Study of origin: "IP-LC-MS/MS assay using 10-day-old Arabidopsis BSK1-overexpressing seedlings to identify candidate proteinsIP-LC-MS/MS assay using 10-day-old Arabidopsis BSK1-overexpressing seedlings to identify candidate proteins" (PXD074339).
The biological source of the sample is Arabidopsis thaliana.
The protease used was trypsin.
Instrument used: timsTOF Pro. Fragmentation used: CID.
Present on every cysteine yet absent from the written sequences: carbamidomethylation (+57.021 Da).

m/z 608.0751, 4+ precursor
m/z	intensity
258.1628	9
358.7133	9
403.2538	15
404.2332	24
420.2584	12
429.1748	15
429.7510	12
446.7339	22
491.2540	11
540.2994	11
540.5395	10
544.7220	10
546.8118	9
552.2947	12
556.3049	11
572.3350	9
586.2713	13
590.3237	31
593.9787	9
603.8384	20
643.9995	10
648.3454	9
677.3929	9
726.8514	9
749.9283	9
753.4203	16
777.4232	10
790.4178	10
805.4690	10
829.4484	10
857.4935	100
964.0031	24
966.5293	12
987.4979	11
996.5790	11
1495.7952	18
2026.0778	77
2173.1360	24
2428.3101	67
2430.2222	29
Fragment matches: 2026.0778 [y18+] | 590.3237 [y5+] | 404.2332 [b4+] | 2173.1360 [y19+] | 1495.7952 [b14+] | 491.2540 [y4+] | 648.3454 [b12++]
Leading candidate: AGKFPTLVSHQESLESKVNETK
Conf.: 90%
Formula: C106H173N29O36 | Precursor error: +4.7 ppm | Explained intensity: 26%